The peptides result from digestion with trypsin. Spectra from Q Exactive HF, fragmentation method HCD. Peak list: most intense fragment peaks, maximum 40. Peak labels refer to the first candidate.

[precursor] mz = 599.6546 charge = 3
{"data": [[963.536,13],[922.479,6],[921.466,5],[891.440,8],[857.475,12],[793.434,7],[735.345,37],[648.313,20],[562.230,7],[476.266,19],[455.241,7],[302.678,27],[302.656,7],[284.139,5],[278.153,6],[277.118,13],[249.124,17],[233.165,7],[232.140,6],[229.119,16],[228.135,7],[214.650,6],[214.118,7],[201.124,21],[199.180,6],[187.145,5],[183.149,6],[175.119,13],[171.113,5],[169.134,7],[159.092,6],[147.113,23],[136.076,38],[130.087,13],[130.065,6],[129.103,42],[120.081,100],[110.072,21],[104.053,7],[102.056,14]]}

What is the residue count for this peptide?
Residues: 17.

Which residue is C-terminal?
Arginine [R].

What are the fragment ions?
y1 +R = 175.119 | y2 +G = 232.140 | y4 +ML = 476.266 | y6 +GD = 648.313 | y7 +S = 735.345 | y9 +GV = 891.440 | b4 = 455.241 | b7 +PLQ = 793.434 | b9 +LG = 963.536 | a2 = 233.165 | internal LG = 171.113 | immonium M = 104.053 | immonium H = 110.072 | immonium F = 120.081

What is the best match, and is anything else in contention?
FLGHPLQLGVSGDMLGR (confidence 99%)

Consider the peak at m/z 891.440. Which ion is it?
Assignment for m/z 891.440: y9, i.e. the last 9 residues (GVSGDMLGR), charge 1+.

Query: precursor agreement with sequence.
The calculated value is m/z 599.6541, and the resulting error is +0.9 ppm.

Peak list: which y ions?
y1, y2, y4, y6, y7 and y9.